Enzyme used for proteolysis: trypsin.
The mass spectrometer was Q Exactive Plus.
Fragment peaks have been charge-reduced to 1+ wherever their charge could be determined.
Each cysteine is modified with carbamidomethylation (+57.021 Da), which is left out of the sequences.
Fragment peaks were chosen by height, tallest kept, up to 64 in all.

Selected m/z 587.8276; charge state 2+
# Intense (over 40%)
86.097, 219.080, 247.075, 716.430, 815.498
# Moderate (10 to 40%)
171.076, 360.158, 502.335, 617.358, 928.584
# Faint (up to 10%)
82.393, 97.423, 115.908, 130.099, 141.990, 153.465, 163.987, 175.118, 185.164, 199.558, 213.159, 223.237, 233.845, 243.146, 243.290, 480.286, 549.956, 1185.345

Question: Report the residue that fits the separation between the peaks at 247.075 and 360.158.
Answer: They sit 113.083 apart, and that matches leucine or isoleucine (L/I) (residue mass 113.084).

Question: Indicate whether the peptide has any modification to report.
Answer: No reportable modification.

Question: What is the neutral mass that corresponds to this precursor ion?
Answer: The value is 1173.641 Da, the product of (m/z − 1.00728) and 2.

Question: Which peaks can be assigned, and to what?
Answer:
* 86.097 = imm(L/I)
* 175.118 = y1
* 185.164 = int(IV-28)
* 213.159 = int(IV)
* 219.080 = a2
* 247.075 = b2
* 360.158 = b3
* 502.335 = y4
* 617.358 = y5
* 716.430 = y6
* 815.498 = y7
* 928.584 = y8

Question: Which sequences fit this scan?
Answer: DMIVVDLTLR (confidence 0.99)

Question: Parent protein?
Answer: Putative creatinase (pepQ, A0A060HJK0), residues 213 to 222.

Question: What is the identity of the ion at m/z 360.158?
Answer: m/z: 360.158 | Ion: b3 | Description: the first 3 residues (DMI), charge 1+

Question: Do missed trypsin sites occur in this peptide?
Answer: Missed cleavages: none.

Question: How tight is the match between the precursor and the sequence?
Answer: The theoretical value, m/z 587.8286, yields a relative error of -1.8 ppm.